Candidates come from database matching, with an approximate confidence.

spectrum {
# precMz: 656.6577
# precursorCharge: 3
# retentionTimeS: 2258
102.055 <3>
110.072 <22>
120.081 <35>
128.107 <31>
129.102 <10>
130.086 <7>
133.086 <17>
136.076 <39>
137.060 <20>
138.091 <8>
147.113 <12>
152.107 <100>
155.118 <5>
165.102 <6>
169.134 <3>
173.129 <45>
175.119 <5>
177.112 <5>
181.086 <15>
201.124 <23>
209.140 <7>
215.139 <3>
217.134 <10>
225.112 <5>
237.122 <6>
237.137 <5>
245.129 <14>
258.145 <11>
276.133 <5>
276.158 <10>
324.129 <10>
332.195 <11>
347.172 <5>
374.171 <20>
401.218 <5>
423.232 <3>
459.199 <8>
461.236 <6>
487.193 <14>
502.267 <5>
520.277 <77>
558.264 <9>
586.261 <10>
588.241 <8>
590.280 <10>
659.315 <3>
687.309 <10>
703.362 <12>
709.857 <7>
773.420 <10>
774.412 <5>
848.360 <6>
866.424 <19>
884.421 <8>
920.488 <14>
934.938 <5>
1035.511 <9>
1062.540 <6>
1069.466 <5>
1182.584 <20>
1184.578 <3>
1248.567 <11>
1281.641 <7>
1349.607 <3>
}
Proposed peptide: VTYGEHVFDFGK(+68.03)PFEK (99%)
PTMs: crotonylation on K12 | Elemental formula: C95H130N20O26 | Theoretical neutral mass: 1966.9465 Da | Error: +2.4 ppm | Matched intensity: 55% | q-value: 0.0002 | From protein: Lysine--tRNA ligase, heat inducible (lysU, P0A8N6) | Organism: Escherichia coli
Annotated peaks:
y1	147.11
y2	276.16
y4	520.28
y6	773.42
y7	920.49
y8	1035.51
y9	1182.58
y10	1281.64
y11++	709.86
y14++	884.42
y15++	934.94
b2	201.12
b6	687.31
y1-H2O	129.10
y1-NH3	130.09
y2-H2O	258.15
y4-H2O	502.27
a2	173.13
a6	659.32
int PF-CO	217.13
int PF	245.13
int GEH	324.13
int PFE	374.17
int FGK(+68.03)	401.22
int YGEH	487.19
immonium E	102.06
immonium H	110.07
immonium F	120.08
immonium Y	136.08

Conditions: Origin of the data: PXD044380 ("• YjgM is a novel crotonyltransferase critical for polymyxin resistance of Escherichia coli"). Biological source: Escherichia coli. Whole-cell protein digested with trypsin; crotonyl-lysine peptides enriched with anti-crotonyl resin; nanoLC on a 15 cm C18 column with a 40 min gradient; NSI Q Exactive Plus MS/MS. Experimental condition: material: whole-cell protein; genotype: wild type; extract: crotonyl-lysine peptide enrichment. Protein digestion was performed with trypsin. Fragmentation method: HCD.